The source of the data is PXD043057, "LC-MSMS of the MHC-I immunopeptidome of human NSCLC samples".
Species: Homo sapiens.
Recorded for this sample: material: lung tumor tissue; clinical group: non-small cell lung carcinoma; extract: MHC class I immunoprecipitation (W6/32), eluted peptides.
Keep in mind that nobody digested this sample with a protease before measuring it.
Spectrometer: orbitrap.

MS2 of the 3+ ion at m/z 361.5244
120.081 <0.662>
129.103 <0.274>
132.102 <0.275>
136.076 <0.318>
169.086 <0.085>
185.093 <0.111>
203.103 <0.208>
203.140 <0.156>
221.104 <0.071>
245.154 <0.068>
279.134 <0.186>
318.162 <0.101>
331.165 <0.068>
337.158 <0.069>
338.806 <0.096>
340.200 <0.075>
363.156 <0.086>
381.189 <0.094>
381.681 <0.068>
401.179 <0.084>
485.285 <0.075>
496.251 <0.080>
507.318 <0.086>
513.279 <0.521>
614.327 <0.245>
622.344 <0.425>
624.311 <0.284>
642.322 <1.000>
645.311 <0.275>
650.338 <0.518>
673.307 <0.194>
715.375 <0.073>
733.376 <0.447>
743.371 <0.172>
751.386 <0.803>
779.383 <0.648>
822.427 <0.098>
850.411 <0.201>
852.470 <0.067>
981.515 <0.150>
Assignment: TEDRIQHAL
Probability correct: 90%
Modified residues: none | Molecular formula: C45H75N15O16 | Calculated mass: 1081.5516 Da | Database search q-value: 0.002 | Protein match: Phosphoinositide 3-kinase regulatory subunit 5 (PIK3R5, Q8WYR1) | Observed mass: 1081.551 Da | Order taken from the database: D3-Q6
Matched peaks: 132.102 (y1) | 203.103 (a2) | 203.140 (y2) | 340.200 (y3) | 715.375 (a6) | 743.371 (b6) | 852.470 (y7) | 981.515 (y8)